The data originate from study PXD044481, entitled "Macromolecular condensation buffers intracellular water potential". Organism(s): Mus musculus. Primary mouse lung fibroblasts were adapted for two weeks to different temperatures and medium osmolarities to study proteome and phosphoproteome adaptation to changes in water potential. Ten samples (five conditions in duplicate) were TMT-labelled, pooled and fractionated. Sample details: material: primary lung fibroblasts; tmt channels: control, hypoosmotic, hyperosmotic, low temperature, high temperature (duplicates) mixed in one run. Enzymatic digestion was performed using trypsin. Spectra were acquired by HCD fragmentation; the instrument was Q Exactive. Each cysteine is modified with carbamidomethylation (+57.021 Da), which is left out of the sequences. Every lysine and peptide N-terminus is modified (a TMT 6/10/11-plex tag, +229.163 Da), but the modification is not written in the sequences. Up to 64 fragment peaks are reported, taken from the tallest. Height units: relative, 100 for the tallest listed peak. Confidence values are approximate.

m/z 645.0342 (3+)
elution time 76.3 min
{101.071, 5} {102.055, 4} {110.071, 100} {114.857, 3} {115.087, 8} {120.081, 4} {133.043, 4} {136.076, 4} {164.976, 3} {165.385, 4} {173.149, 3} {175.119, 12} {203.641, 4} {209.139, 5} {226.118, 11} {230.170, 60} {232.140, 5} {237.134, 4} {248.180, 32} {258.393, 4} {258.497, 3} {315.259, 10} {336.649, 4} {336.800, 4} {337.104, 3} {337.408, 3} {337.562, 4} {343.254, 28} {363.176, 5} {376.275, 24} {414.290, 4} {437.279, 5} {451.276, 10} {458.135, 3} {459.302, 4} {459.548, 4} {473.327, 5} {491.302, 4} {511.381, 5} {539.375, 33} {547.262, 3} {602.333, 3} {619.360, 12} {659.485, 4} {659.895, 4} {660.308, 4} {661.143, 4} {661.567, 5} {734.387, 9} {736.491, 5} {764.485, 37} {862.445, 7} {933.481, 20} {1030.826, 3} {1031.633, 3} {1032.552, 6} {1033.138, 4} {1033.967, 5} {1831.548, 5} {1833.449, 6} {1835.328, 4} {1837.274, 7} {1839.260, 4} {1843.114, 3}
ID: IPVPQHVAQDQDK
Probability: 0.99
PTMs: only the fixed ones
Elemental formula: C80[13C]8H143N21[15N]2O25
Backbone bonds with an ion: 10 of 12
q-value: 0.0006
Taxon: Mus musculus
Observed mass: 1932.081 Da
Stretches of unproven order: P2-V3, P4-Q5
Interpreted peaks:
101.071	Q immonium
110.071	H immonium
209.139	int HV-CO
226.118	int PQ
230.170	intact tag
237.134	int HV
315.259	a1
343.254	b1
363.176	int PQH
376.275	y1
451.276	b6²⁺
491.302	y2
511.381	a3
539.375	b3
602.333	y3-NH3
619.360	y3
734.387	y4
736.491	a5
764.485	b5
862.445	y5
933.481	y6
1032.552	y7